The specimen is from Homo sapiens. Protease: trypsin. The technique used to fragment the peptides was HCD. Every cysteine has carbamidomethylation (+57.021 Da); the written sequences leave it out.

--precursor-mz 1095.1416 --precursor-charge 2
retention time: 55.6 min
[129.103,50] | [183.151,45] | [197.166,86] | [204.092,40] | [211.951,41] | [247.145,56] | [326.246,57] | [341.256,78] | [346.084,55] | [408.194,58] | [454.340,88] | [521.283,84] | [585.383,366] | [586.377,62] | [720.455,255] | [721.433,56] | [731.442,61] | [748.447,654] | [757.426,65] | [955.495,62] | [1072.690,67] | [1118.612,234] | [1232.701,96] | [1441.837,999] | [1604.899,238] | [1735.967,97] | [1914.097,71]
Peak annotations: 1118.61 [y11]; 1441.84 [y14 +PIL]; 1604.90 [y15 +Y]; 341.26 [b3 +KVL]; 454.34 [b4 +L]; 585.38 [b5 +M]; 748.45 [b6 +Y]; 129.10 [y1-H2O]; 757.43 [b14-H2O^2]; 720.46 [a6]; 326.25 [int(VLL)]; 408.19 [int(LMY)]; 521.28 [int(LLMY)]
Candidate: KVLLMYPILSTGNTVIEAVK
Conf.: good, 90%
Lower-ranked matches: none
PTMs: none
Molecular formula: C101H173N23O28S
Calculated mass: 2188.2541 Da
Mass error: +6.6 ppm
Backbone bonds with an ion: 5 of 19
Source protein: Uracil phosphoribosyltransferase homolog (UPRT, Q96BW1)
Protein positions: 233-252
Measured neutral mass: 2188.269 Da